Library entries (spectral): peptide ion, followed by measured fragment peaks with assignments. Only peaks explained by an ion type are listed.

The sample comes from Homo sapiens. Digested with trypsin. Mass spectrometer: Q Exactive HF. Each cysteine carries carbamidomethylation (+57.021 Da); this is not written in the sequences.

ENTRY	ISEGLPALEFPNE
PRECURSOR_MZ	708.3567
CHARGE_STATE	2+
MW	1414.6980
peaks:
	102.055 <51> [Imm-E]
	120.081 <164> [Imm-F]
	130.049 <20> [y1-H2O]
	148.060 <70> [y1]
	169.097 <101> [int PA]
	173.128 <42> [a2]
	183.112 <37> [b2-H2O]
	184.108 <39> [int PN-CO]
	187.071 <46> [int EG]
	201.123 <84> [b2]
	212.103 <288> [int PN]
	217.082 <42> [int SE]
	217.134 <44> [int FP-CO]
	243.134 <53> [int LE]
	245.075 <76> [y2-NH3]
	245.128 <39> [int FP]
	256.091 <18> [int SEG-H2O]
	262.103 <201> [y2]
	274.103 <245> [int SEG]
	282.180 <128> [int LPA]
	300.155 <19> [int EGL]
	312.153 <37> [b3-H2O]
	341.143 <62> [y3-H2O]
	342.129 <259> [y3-NH3]
	359.154 <999> [y3]
	369.175 <109> [b4-H2O]
	387.187 <295> [b4]
	390.201 <37> [int LEF]
	411.224 <289> [int PALE]
	472.274 <126> [a5]
	482.260 <50> [b5-H2O]
	489.196 <21> [y4-NH3]
	500.269 <79> [b5]
	506.224 <334> [y4]
	558.292 <293> [int PALEF]
	650.352 <21> [b7-H2O]
	668.357 <49> [b7]
	898.431 <21> [y8-H2O]
	910.492 <35> [b9]
	916.438 <197> [y8]
Est. probability: 99%